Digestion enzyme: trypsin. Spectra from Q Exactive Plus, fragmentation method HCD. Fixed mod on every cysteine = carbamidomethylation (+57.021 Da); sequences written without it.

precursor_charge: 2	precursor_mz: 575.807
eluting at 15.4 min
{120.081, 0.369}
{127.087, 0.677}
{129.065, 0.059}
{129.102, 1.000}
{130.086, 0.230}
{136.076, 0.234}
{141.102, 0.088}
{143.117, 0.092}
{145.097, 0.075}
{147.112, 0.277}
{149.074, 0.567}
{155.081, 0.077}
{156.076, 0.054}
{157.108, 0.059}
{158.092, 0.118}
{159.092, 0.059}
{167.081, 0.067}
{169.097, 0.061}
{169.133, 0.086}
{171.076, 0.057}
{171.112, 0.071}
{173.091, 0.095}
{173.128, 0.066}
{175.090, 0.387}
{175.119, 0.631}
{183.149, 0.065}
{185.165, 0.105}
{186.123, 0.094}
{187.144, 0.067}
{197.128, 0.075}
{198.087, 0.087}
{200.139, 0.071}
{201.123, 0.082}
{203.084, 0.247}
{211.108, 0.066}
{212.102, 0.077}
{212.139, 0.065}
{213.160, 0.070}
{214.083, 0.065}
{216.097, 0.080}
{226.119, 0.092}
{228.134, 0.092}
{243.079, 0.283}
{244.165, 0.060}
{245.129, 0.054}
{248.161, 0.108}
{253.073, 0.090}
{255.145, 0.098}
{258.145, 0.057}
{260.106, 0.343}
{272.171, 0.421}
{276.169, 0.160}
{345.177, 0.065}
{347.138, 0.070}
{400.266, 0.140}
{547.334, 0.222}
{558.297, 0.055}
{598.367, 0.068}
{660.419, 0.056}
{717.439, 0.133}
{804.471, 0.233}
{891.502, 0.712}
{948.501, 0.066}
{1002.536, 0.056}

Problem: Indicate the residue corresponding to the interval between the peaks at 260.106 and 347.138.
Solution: That is a gap of 87.032, so it matches serine (S) (residue mass 87.032).

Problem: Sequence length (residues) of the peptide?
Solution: Residue count: 10.

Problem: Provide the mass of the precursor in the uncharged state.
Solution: It is 1149.599 Da, since (m/z − 1.00728) × 2 gives that value.

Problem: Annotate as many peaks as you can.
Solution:
175.119,y1
272.171,y2
400.266,y3
547.334,y4
660.419,y5
717.439,y6
804.471,y7
891.502,y8
260.106,b2
347.138,b3
157.108,y1-H2O
158.092,y1-NH3
255.145,y2-NH3
1002.536,y9-NH3
243.079,b2-NH3
258.145,int SGL
345.177,int SSGL
120.081,immonium F

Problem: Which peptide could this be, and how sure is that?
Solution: MQSSGLFKPR
Confidence: 0.99